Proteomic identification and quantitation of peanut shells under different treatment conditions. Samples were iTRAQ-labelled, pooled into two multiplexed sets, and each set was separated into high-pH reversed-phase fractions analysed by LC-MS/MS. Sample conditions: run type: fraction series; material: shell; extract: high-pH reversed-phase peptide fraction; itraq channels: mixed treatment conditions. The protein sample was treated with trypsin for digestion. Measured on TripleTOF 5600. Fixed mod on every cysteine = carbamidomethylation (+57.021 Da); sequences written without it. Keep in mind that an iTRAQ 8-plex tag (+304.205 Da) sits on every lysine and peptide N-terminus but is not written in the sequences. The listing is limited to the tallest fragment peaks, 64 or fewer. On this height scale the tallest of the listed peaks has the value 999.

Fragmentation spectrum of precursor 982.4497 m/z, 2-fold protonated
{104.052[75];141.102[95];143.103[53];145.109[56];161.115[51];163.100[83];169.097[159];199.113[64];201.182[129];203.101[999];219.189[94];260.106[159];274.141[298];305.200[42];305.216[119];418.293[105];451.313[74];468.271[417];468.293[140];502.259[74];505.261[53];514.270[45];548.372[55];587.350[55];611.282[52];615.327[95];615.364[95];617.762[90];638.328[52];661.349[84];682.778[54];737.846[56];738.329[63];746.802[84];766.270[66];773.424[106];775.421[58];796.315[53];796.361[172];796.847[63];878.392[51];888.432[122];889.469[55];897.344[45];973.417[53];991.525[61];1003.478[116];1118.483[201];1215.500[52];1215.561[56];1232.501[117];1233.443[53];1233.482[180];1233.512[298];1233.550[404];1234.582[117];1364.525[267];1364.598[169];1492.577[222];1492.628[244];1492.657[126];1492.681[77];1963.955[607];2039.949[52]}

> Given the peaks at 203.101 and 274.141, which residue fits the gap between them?
Subtraction gives 71.040, which matches the residue mass of alanine (A) (71.037).

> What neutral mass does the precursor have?
The expression (m/z − 1.00728) × 2 evaluates to 1962.885 Da.

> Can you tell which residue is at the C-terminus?
S = serine.

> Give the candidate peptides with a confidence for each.
#1 YFGTDDDDMQVVAPS (99%)

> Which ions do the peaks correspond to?
imm(M) = 104.052; y_2 = 203.101; y_3 = 274.141; b_1 = 468.271; a_2 = 587.350; b_4 = 773.424; b_5 = 888.432; b_6 = 1003.478; b_7 = 1118.483; b_8-18 = 1215.500; b_8 = 1233.512; b_10 = 1492.628

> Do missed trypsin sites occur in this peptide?
There are none.

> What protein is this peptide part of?
Uridine kinase (Ahy_B07g088849, A0A444YFN3), residues 1556 to 1570 (not unique: other genes encoding it, 1).